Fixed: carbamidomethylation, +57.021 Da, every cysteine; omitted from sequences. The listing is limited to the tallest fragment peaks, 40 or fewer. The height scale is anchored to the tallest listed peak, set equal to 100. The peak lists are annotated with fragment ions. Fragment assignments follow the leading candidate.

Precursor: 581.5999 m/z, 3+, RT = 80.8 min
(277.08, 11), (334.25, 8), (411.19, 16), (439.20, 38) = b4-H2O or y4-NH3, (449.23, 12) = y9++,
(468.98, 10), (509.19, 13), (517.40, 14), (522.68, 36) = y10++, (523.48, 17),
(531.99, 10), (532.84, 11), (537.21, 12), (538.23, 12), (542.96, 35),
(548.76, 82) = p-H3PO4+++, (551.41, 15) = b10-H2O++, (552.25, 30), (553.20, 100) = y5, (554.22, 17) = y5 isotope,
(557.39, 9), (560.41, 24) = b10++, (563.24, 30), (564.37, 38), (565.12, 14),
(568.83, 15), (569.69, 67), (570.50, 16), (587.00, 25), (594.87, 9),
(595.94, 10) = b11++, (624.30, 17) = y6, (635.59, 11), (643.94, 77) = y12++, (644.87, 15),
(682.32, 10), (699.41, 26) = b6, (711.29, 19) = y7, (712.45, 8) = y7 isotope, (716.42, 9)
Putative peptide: EIDVLEFGESAPAAS[+79.9663]K, 90%
Elemental formula: C73H116N17O30P
Explained intensity: 51%
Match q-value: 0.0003
From protein: Paralemmin-1 (Palm, Q9Z0P4)
Residues: 94-109
Taxon: Mus musculus
Neutral mass: 1741.778 Da
Order not fixed by the main ion series: E1-V4, L5-E6, G8-E9, P12-K16

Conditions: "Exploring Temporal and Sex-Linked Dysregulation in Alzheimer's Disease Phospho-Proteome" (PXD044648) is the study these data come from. Species sampled: Mus musculus. Conditions of this sample: material: hippocampus; time: 9 months of age; extract: TiO2-enriched phosphopeptides. The proteins were cleaved with trypsin. The peptide ions were fragmented by CID; the mass spectrometer was LTQ Orbitrap Elite. The fragment scans are low resolution (about ±0.5 m/z).